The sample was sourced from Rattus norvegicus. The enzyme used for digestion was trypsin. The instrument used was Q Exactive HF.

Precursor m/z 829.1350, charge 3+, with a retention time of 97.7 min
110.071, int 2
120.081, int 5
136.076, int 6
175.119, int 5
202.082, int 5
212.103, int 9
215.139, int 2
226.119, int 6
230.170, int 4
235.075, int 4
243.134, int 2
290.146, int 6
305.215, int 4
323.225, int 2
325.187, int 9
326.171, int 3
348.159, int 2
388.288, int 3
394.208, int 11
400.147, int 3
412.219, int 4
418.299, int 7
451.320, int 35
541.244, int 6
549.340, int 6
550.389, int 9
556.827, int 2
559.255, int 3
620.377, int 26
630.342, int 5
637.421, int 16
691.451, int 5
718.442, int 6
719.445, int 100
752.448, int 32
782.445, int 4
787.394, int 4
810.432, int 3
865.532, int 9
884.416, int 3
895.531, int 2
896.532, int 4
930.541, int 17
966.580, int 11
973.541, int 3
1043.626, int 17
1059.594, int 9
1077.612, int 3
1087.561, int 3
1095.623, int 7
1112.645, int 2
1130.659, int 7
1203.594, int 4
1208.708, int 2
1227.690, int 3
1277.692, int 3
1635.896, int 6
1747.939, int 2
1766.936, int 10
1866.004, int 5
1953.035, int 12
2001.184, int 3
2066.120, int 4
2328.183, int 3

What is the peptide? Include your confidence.
(+304.21)-LMAVPNLSM(+15.99)LETIDSVK(+304.21), 0.99

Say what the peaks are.
int(PN) (212.10); int(TI) (215.14); int(SM(+15.99)) (235.08); int(LE) (243.13); whole tag (305.22); int(PNL) (325.19); int(LSM(+15.99)) (348.16); int(PNLS) (412.22); b1 (418.30); y1 (451.32); b2 (549.34); y2 (550.39); int(PNLSM(+15.99)) (559.26); b3 (620.38); y3 (637.42); a4 (691.45); b4 (719.45); y4 (752.45); y5 (865.53); b6 (930.54); y6 (966.58); b7 (1043.63); y7-H2O (1077.61); y7 (1095.62); b8-H2O (1112.65); b8 (1130.66); y8 (1208.71); b9 (1277.69)

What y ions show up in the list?
y1, y2, y3, y4, y5, y6, y7 and y8.

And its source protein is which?
Pyridoxal phosphate homeostasis protein (Plpbp, A0ABK0LN13), residues 105 to 121.

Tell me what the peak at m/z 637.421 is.
The m/z 637.421 peak is y3, meaning the last 3 residues (SVK), charge 1+.

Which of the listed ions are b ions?
b1, b2, b3, b4, b6, b7, b8 and b9.